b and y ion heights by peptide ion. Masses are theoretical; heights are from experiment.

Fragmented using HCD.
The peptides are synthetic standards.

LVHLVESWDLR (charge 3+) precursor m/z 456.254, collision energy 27
[175.119,302] y1
[213.160,209] b2
[288.203,780] y2
[346.211,80] b6++
[350.219,426] b3
[389.727,48] b7++
[403.230,999] y3
[463.303,333] b4
[562.371,246] b5
[589.309,451] y4
[676.341,365] y5
[691.414,233] b6
[778.446,130] b7
[805.384,77] y6

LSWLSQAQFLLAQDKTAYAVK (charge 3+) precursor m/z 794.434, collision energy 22
[147.113,18] y1
[201.123,113] b2
[317.218,8] y3
[387.203,245] b3
[500.287,173] b4
[512.277,13] y9++
[547.796,18] y10++
[587.319,45] b5
[604.338,24] y11++
[715.377,34] b6
[734.414,40] y13++
[786.414,59] b7
[798.443,90] y14++
[833.962,205] y15++
[897.991,212] y16++
[941.507,999] y17++
[998.049,358] y18++
[1061.542,11] b9
[1091.089,157] y19++
[1134.605,88] y20++

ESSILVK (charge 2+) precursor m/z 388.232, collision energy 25
[147.113,502] y1
[217.082,22] b2
[236.678,14] y4++
[246.181,457] y2
[280.194,53] y5++
[323.710,32] y6++
[359.265,999] y3
[472.349,173] y4
[559.381,340] y5
[646.413,108] y6

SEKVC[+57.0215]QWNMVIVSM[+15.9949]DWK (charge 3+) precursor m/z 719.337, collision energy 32
[147.113,180] y1
[217.082,147] b2
[333.192,326] y2
[345.177,36] b3
[444.245,152] b4
[448.219,131] y3
[459.711,35] b7++
[516.732,322] b8++
[582.252,309] b9++
[595.254,144] y4
[604.276,105] b5
[631.786,46] b10++
[682.286,636] y5
[732.334,229] b6
[781.355,818] y6
[894.439,999] y7
[918.414,113] b7
[993.507,322] y8
[1032.457,267] b8
[1124.548,126] y9
[1163.497,187] b9
[1262.566,117] b10